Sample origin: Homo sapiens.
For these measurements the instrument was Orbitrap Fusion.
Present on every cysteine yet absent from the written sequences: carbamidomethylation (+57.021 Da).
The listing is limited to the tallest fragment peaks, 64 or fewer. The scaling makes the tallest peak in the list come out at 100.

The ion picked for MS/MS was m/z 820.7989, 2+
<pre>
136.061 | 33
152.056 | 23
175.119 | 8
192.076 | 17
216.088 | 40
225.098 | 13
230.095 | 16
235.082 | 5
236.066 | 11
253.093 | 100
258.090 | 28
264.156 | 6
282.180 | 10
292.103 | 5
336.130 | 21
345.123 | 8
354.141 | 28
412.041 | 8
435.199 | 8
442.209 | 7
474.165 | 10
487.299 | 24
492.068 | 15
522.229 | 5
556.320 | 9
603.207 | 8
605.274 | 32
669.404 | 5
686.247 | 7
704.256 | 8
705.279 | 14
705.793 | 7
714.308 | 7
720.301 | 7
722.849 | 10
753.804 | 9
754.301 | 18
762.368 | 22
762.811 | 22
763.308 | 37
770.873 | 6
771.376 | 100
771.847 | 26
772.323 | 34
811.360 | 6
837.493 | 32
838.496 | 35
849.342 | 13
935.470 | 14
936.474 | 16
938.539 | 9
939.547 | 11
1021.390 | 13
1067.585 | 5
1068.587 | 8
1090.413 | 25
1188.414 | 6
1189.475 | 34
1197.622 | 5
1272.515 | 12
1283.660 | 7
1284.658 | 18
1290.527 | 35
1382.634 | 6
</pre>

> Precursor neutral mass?
The calculation (m/z − 1.00728) × 2 returns 1639.583 Da.

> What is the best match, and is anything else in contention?
* DHTVS(ph)GDEDYCPR(+10) (confident)

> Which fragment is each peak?
* 225.10 = a2
* 235.08 = b2-H2O
* 253.09 = b2
* 282.18 = y2
* 336.13 = b3-H2O
* 354.14 = b3
* 435.20 = b4-H2O
* 442.21 = y3
* 522.23 = b5-H3PO4
* 605.27 = y4
* 686.25 = y11-NH3++
* 720.30 = y5
* 849.34 = y6
* 1021.39 = y8
* 1090.41 = y9-H3PO4
* 1189.48 = y10-H3PO4
* 1290.53 = y11-H3PO4

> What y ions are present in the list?
y2, y3, y4, y5, y6 and y8.

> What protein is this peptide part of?
Tyrosine-protein kinase BAZ1B (BAZ1B, Q9UIG0), residues 943 to 955.

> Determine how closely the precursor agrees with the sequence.
Taking 820.7997 as the calculated m/z, the error equals -1.0 ppm.

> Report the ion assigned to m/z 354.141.
Peak m/z 354.141 -> b3: the first 3 residues (DHT), charge 1+.